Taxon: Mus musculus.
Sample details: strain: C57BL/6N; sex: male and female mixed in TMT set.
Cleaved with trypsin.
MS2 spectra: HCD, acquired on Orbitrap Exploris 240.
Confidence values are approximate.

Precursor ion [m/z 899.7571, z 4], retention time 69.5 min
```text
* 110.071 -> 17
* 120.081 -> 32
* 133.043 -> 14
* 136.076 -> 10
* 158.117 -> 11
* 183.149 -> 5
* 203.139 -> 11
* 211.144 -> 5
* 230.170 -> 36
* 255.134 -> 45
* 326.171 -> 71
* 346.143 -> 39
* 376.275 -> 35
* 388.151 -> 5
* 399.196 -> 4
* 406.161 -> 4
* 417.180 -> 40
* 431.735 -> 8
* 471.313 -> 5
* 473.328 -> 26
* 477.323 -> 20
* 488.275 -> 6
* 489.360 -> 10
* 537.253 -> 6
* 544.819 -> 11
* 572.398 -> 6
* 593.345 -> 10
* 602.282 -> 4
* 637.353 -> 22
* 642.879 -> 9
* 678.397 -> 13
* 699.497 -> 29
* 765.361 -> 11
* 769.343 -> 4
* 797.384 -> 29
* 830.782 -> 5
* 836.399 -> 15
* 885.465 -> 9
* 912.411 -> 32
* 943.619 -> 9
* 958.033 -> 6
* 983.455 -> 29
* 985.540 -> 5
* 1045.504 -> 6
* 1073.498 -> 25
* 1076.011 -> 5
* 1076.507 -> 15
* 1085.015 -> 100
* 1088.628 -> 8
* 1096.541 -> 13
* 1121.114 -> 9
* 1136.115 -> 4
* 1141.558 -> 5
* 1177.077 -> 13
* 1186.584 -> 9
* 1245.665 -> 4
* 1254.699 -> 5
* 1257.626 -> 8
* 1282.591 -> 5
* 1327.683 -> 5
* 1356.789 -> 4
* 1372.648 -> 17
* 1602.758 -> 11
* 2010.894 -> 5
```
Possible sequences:
1. (tmt)-FAREEIIPVAPEYDK(tmt)SGEYPFPLIK(tmt) | strong
PTMs: a TMT 6/10/11-plex tag on the N-terminus, a TMT 6/10/11-plex tag on K15 and a TMT 6/10/11-plex tag on K25
Formula: C162[13C]12H266N33[15N]3O45
Monoisotopic mass: 3594.9946 Da
Precursor error: +1.3 ppm
Intensity explained: 25%
Cleavages seen: 11 of 24
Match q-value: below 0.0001
From protein: Medium-chain specific acyl-CoA dehydrogenase, mitochondrial (Acadm, P45952)
Observed mass: 3594.999 Da
Ions assigned: imm. F 120.081 | imm. Y 136.076 | whole tag 230.170 | y1 376.275 | b5++ 431.735 | b6++ 488.275 | y2 489.360 | b7++ 544.819 | b8++ 593.345 | b9++ 642.879 | b10++ 678.397 | y4 699.497 | b18+++ 830.782 | y6 943.619 | b7 1088.628 | y15++ 1121.114 | b18++ 1245.665 | y18++ 1254.699